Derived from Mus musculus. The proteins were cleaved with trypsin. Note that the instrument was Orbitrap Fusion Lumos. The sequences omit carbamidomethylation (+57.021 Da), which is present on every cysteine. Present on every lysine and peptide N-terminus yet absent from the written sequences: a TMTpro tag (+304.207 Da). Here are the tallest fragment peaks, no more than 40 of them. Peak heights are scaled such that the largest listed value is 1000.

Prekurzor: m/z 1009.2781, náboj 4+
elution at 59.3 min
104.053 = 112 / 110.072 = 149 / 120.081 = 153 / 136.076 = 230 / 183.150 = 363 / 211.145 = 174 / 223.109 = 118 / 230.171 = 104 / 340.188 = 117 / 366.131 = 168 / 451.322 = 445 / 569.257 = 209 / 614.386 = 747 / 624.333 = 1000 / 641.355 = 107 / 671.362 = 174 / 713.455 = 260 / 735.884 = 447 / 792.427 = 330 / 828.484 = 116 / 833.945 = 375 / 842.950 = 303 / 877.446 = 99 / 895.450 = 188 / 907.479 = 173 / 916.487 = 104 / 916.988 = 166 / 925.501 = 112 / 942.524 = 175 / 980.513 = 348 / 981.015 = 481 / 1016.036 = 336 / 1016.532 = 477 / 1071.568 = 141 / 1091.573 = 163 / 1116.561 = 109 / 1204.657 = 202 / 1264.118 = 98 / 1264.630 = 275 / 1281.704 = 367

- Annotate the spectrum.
  624.333 is b3 | 614.386 is y2 | 981.015 is b15 2+ isotope | 1016.532 is b16 2+ isotope | 735.884 is b11 2+ | 451.322 is y1 | 833.945 is b13-H2O 2+ | 1281.704 is y8 | 183.150 is internal LP-CO | 980.513 is b15 2+ | 1016.036 is b16 2+ | 792.427 is b12 2+ | 842.950 is b13 2+ | 1264.630 is b20 2+ isotope | 713.455 is y3 | 136.076 is Imm-Y | 569.257 is internal PIEND | 1204.657 is b9 | 895.450 is b6 | 942.524 is y5 | 211.145 is internal LP | 671.362 is b10 2+ | 907.479 is b14-H2O 2+ | 366.131 is internal SYD | 916.988 is b14 2+ isotope | 1091.573 is b8 | 120.081 is Imm-F | 110.072 is Imm-H | 1071.568 is y6 | 340.188 is internal PIE | 828.484 is y4 | 104.053 is Imm-M | 925.501 is y5-NH3 | 1116.561 is b18-NH3 2+ | 641.355 is y8 2+ | 916.487 is b14 2+ | 877.446 is b6-H2O | 1264.118 is b20 2+

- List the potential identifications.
  GFDPSSPVLHELTFQAMSYDLLPIENDVYK
Posterior probability: 99%

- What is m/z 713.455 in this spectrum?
  The annotation at m/z 713.455 is y3, which stands for the last 3 residues (VYK), charge 1+.